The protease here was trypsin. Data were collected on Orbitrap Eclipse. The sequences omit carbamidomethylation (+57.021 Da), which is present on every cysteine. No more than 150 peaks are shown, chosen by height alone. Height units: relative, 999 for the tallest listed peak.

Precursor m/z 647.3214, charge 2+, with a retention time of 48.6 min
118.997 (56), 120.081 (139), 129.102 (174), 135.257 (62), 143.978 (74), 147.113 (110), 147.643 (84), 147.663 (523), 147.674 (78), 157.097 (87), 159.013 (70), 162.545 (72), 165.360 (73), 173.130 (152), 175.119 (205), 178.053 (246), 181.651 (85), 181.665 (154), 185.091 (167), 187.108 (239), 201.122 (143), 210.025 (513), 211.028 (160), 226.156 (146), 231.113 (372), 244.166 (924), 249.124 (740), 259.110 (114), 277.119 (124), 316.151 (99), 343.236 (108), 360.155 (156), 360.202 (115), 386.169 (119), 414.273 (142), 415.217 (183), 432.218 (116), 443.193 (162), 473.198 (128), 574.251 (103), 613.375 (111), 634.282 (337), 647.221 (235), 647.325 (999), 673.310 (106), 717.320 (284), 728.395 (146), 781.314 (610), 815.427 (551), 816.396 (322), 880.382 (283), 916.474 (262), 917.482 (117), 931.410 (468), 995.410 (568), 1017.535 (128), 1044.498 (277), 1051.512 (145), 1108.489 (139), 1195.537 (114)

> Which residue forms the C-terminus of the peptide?
K, lysine.

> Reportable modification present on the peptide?
No, none.

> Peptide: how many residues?
The peptide has 12 residues.

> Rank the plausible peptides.
EFTTSDAQAVPK
Probability correct: 99%

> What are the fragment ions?
- 120.081: immonium F
- 129.102: y1-H2O
- 147.113: y1
- 226.156: y2-H2O
- 244.166: y2
- 249.124: a2
- 259.110: b2-H2O
- 277.119: b2
- 343.236: y3
- 360.155: b3-H2O
- 386.169: internal DAQA
- 414.273: y4
- 613.375: y6
- 647.325: precursor²⁺
- 728.395: y7
- 815.427: y8
- 880.382: b8
- 916.474: y9
- 917.482: y9 isotope
- 1017.535: y10
Likely interfering peptide: VSLDVM(ox)SDEQR [z=2] - y1 175.119, b2 187.108, b4 415.217, y3 432.218, y5 634.282, y6 781.314, y8 995.410